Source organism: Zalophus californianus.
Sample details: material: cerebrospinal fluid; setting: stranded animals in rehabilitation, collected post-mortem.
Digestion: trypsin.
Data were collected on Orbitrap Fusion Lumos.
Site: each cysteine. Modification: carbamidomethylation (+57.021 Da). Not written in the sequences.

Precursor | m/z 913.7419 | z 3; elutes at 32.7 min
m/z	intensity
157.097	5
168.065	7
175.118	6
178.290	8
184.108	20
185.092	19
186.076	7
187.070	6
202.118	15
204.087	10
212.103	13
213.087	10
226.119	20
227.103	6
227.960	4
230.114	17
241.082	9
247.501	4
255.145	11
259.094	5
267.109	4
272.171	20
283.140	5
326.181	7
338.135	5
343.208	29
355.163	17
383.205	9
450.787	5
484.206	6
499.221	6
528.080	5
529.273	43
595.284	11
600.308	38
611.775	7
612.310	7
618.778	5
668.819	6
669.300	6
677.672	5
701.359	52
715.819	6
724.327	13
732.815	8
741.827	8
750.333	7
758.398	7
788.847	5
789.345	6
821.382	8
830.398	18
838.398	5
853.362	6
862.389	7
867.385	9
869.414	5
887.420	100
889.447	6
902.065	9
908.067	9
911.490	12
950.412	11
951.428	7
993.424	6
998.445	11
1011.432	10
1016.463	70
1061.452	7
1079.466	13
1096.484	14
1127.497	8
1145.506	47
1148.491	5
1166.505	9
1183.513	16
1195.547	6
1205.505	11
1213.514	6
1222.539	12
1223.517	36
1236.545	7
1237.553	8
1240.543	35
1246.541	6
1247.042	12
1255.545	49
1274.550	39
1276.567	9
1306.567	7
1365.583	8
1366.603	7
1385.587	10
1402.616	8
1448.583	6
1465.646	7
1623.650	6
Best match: QTPERPEEESGPQEEEGETAGEAPR [99%]
PTMs: none
Molecular formula: C110H171N33O49
Theoretical neutral mass: 2738.1903 Da
Matched intensity: 77%
Backbone bonds with an ion: 18 of 24
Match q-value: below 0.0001
Protein match: Spectrin beta chain (SPTB, A0A6J2AYR9)
Position in protein: 2080-2104
Protein's organism: Zalophus californianus
Observed mass: 2738.204 Da
Peak identities: 175.12 is y1; 187.07 is int. EG; 202.12 is a2; 212.10 is b2-H2O; 213.09 is b2-NH3; 226.12 is int. PQ; 227.10 is int. PE; 230.11 is b2; 241.08 is int. EE-H2O; 255.15 is y2-NH3; 259.09 is int. EE; 272.17 is y2; 283.14 is int. GPQ; 326.18 is y3-NH3; 343.21 is y3; 355.16 is int. PQE; 383.21 is int. PER; 484.21 is int. PQEE; 529.27 is y5; 595.28 is b5-NH3; 600.31 is y6; 611.78 is b11-H2O 2+; 612.31 is b5; 669.30 is b12 2+; 701.36 is y7; 724.33 is b13-H2O 2+; 741.83 is y14-NH3 2+; 750.33 is y14 2+; 788.85 is b14-H2O 2+; 789.35 is b14-NH3 2+; 821.38 is b7-NH3; 830.40 is y8; 838.40 is b7; 853.36 is b15-H2O 2+; 869.41 is y9-H2O; 887.42 is y9; 908.07 is p-NH3 3+; 950.41 is b8-NH3; 998.45 is y10-H2O; 1016.46 is y10; 1061.45 is b19-H2O 2+; 1079.47 is b9-NH3; 1096.48 is b9; 1127.50 is y11-H2O; 1145.51 is y11; 1166.51 is b10-NH3; 1183.51 is b10; 1222.54 is b11-H2O; 1223.52 is b11-NH3; 1240.54 is b11; 1246.54 is y23-H2O 2+; 1247.04 is y23-NH3 2+; 1255.55 is y23 2+; 1274.55 is y12; 1385.59 is y13-NH3; 1402.62 is y13; 1465.65 is b13